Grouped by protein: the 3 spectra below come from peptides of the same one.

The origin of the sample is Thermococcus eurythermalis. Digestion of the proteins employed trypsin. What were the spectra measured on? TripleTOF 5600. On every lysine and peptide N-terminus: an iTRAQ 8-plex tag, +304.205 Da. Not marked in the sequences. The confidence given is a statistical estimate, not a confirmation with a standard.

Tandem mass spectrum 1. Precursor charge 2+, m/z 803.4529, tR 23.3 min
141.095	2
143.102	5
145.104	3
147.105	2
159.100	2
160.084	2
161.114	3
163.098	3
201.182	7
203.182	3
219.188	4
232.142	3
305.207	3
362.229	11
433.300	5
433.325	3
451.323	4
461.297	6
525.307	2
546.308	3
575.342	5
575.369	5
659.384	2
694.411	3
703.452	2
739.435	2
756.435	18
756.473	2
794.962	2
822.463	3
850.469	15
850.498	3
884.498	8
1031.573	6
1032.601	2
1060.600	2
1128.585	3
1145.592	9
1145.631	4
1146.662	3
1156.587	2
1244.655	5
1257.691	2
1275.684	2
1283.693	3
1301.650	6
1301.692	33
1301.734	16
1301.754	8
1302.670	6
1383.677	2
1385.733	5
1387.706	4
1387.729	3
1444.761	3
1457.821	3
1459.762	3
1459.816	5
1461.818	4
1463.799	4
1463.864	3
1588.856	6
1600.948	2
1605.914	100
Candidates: {"GVNFQPISQVGR": "confident, 99%"}
Assigned peaks: y2 = 232.142; y5 = 546.308; y6 = 659.384; y7 = 756.435; y8 = 884.498; y9 = 1031.573; y10 = 1145.592; y11 = 1244.655; b1 = 362.229; b2 = 461.297; b3 = 575.342; b5 = 850.469; b7 = 1060.600; b9 = 1275.684; y10-NH3 = 1128.585; b9-H2O = 1257.691; a2 = 433.300

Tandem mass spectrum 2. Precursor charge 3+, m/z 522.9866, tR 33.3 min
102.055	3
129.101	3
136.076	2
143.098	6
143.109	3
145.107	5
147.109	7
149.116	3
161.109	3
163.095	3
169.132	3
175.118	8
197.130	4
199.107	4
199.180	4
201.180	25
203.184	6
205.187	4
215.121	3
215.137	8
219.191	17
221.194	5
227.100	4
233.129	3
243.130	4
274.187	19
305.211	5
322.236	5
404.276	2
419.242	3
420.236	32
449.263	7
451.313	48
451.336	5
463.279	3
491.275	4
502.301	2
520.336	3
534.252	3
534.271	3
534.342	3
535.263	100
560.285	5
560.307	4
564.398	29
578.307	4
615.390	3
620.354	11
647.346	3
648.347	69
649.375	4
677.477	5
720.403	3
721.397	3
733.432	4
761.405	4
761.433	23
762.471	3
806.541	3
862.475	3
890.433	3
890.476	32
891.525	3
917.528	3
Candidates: {"DDLIEIIK": "confident, 99%"}
Assigned peaks: y1 = 451.313; y2 = 564.398; y3 = 677.477; y4 = 806.541; b1 = 420.236; b2 = 535.263; b3 = 648.347; b4 = 761.433; b5 = 890.476; y2-NH3^2+ = 274.187; a3 = 620.354; a4 = 733.432; a5 = 862.475; internal IE-CO = 215.137; internal IE = 243.130; imm(E) = 102.055; tag ion = 305.211

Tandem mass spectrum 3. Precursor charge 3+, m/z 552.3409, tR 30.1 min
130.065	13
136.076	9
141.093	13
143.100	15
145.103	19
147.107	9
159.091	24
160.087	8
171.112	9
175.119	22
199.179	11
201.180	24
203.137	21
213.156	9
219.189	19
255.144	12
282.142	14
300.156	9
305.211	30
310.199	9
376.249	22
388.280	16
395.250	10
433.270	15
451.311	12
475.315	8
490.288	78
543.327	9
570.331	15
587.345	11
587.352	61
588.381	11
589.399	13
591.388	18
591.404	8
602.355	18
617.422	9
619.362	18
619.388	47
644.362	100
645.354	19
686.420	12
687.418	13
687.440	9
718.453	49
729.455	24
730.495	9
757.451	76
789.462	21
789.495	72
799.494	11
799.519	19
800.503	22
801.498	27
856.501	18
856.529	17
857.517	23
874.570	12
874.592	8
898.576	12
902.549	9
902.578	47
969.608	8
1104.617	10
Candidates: {"AGGPGIVLVPTTIR": "confident, 99%"}
Assigned peaks: y1 = 175.119; y5 = 587.352; y6 = 686.420; y7 = 799.494; y8 = 898.576; b1 = 376.249; b2 = 433.270; b3 = 490.288; b4 = 587.345; b5 = 644.362; b6 = 757.451; b7 = 856.529; b8 = 969.608; y5-NH3 = 570.331; a6 = 729.455; internal PTT-H2O = 282.142; internal PTT = 300.156; tag ion = 305.211

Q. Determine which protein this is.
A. Radical SAM core domain-containing protein (TEU_01410, A0A097QRK0).

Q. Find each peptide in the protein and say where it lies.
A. DDLIEIIK (203-210), AGGPGIVLVPTTIR (276-289), GVNFQPISQVGR (312-323).

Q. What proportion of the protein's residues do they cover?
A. 34 of 591 residues (6%).